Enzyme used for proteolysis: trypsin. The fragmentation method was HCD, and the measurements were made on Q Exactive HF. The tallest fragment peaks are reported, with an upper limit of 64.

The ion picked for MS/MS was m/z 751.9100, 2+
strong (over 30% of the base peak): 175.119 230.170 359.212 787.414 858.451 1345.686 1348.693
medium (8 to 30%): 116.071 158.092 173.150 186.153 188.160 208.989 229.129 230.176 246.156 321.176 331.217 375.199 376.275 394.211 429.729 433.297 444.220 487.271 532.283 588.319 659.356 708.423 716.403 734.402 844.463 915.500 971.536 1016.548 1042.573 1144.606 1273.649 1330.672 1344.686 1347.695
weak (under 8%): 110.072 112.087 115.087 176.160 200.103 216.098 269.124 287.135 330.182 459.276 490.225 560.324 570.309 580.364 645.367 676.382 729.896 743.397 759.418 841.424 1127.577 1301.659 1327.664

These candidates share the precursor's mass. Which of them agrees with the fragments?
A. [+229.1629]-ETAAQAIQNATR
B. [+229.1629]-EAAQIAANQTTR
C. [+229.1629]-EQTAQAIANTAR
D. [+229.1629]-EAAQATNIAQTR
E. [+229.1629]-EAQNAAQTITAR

[+229.1629]-EQTAQAIANTAR, option C.

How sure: near certain, 99%
Peak identities: whole tag (230.17), b6 (858.45), y1 (175.12), b5 (787.41), b1 (359.21), b4 (659.36), a1 (331.22), b2 (487.27), y11 (1144.61), b3 (588.32), y10 (1016.55), y1-NH3 (158.09), y9 (915.50), b7 (971.54), y8 (844.46), y7 (716.40), y5 (532.28), y2 (246.16), y4-NH3 (444.22), b8 (1042.57), y2-NH3 (229.13), int(AQ) (200.10), imm R-NH3 (112.09), a3 (560.32), a2 (459.28), y11-NH3 (1127.58), int(ANT-H2O) (269.12), a5 (759.42), y6 (645.37), precursor-NH3²⁺ (743.40), int(ANT) (287.14), b3-H2O (570.31), b6-NH3 (841.42), int(NT) (216.10)